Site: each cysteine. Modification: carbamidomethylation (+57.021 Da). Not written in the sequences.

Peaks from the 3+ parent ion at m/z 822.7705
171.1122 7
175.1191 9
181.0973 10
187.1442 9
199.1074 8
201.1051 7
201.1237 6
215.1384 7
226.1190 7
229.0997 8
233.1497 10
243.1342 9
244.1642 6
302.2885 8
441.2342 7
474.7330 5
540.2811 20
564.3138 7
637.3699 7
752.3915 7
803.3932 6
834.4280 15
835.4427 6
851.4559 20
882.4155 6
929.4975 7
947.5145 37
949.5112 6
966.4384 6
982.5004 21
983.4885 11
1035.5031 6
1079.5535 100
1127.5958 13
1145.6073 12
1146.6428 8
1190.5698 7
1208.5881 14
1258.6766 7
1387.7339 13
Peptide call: KIGSFSVDLPTLEPMVDRTFTL [90%]
Mods: none; Chemical formula: C112H180N26O34S; Matched intensity: 77%; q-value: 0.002; Source protein: Uncharacterized protein (Esi_0099_0098, D8LUC9); Measured neutral mass: 2465.290 Da; Order taken from the database: K1-D8, P10-T11, R18-F20, T21-L22
Fragment assignments: {"int. IG": 171.1122, "int. PT-H2O": 181.0973, "int. PT": 199.1074, "int. PM-CO": 201.1051, "y2-H2O+": 215.1384, "int. PM": 229.0997, "y2+": 233.1497, "int. LE": 243.1342, "int. PTLE": 441.2342, "y9++": 540.2811, "b11-H2O++": 564.3138, "y5+": 637.3699, "y6+": 752.3915, "b8+": 834.4280, "y7+": 851.4559, "b9-H2O+": 929.4975, "b9+": 947.5145, "y8+": 982.5004, "y9+": 1079.5535, "b11-H2O+": 1127.5958, "b11+": 1145.6073, "y10-H2O+": 1190.5698, "y10+": 1208.5881, "b13+": 1387.7339}

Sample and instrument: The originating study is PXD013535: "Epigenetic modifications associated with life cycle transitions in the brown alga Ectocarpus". Taxon: Ectocarpus siliculosus. Recorded for this sample: strain: Ec32; material: histones from isolated nuclei; extract: acid-extracted histones, SDS-PAGE gel band, protease digest. Proteolytic enzyme: trypsin. Precursors were fragmented using HCD; instrument: Q Exactive HF-X.